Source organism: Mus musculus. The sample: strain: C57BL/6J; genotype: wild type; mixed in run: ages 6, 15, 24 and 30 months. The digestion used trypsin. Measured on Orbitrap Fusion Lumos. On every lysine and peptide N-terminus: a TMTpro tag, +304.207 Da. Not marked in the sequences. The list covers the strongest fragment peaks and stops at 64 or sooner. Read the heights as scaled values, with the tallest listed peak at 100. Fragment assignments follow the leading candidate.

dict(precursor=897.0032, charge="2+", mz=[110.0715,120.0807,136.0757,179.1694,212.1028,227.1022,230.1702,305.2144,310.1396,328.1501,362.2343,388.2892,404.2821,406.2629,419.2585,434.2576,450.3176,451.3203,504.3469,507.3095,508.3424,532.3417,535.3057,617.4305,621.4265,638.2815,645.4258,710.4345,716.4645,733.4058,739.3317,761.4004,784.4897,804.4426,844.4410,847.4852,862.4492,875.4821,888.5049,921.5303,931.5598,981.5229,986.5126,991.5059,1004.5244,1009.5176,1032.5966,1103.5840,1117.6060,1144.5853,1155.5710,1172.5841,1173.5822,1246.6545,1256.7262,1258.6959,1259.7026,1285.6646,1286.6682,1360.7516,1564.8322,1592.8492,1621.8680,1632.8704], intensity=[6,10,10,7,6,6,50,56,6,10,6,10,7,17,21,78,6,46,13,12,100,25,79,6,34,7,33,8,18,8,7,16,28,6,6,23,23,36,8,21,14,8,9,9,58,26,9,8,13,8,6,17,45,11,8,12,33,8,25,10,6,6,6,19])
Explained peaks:
451.3203  y1 +K
508.3424  y2 +G
621.4265  y3 +I
784.4897  y4 +Y
931.5598  y5 +F
1032.5966  y6 +T
1258.6959  y8 +PE
434.2576  b1 +E
535.3057  b2 +T
761.4004  b4 +PE
862.4492  b5 +T
1009.5176  b6 +F
1172.5841  b7 +Y
1285.6646  b8 +I
844.4410  b5-H2O
991.5059  b6-H2O
406.2629  a1
507.3095  a2
733.4058  a4
981.5229  a6
1144.5853  a7
227.1022  PE internal
310.1396  TPE-H2O internal
328.1501  TPE internal
638.2815  PETFY internal
120.0807  immonium F
136.0757  immonium Y
305.2144  intact tag
ID: ETPETFYIGK
How sure: very strong, 99%
Mods: only the fixed ones | Chemical formula: C71[13C]14H131N13[15N]4O24 | Matched intensity: 53% | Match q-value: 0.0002 | Observed mass: 1791.992 Da | Residues the ladder does not order: P3-E4